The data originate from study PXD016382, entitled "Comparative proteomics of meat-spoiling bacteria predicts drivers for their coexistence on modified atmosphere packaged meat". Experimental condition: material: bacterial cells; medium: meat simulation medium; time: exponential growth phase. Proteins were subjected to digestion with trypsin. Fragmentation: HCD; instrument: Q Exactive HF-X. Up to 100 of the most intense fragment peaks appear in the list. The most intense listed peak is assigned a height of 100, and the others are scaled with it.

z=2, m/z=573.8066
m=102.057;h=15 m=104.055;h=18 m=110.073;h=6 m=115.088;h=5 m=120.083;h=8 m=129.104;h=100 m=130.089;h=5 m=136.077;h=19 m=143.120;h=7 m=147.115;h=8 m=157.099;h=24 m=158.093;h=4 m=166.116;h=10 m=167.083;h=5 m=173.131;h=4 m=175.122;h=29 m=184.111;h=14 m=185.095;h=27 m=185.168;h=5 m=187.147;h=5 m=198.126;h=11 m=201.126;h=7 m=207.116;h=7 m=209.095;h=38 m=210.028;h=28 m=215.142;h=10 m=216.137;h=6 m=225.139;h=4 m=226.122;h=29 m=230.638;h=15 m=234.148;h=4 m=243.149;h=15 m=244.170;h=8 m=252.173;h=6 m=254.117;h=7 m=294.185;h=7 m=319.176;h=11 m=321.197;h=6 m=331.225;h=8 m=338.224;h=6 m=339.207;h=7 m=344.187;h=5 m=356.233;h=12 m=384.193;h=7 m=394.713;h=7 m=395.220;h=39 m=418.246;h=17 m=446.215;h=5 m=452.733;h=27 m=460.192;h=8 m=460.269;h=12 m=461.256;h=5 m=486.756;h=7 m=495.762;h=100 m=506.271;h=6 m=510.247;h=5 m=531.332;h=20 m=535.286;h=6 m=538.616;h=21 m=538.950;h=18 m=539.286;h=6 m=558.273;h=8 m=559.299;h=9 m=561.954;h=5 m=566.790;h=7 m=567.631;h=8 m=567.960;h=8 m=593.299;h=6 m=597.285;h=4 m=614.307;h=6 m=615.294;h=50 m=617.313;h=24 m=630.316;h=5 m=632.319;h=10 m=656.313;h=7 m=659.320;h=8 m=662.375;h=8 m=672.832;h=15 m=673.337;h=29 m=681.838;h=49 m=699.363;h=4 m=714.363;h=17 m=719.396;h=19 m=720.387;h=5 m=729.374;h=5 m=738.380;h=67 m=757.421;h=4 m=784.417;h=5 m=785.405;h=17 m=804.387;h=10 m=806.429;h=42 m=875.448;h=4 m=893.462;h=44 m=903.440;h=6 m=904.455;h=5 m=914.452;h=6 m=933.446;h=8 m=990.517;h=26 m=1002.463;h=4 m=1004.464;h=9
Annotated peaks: y_1 +R = 175.12, y_3 +SG = 319.18, y_4 +V = 418.25, y_5 +I = 531.33, y_6 +M = 662.38, y_7 +G = 719.40, y_8 +S = 806.43, y_9 +S = 893.46, y_10 +P = 990.52, y_10²⁺ = 495.76, b_2 +GV = 157.10, b_8 = 729.37, y_1-NH3 = 158.09, y_8-H2O²⁺ = 394.71, y_9-H2O = 875.45, y_10-H2O²⁺ = 486.76, a_2 = 129.10, PSSGM internal = 460.19, imm. M = 104.06
Ranked matches:
1. GVPSSGMIVSGR, probability 99%
Modified residues: none
Theoretical neutral mass: 1145.5863 Da
Mass error: +10.8 ppm
Matched intensity: 34%
Backbone bonds with an ion: 9 of 11
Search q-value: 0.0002
Precursor neutral mass: 1145.599 Da
Residues whose order the peaks leave open: G1-V2, S10-G11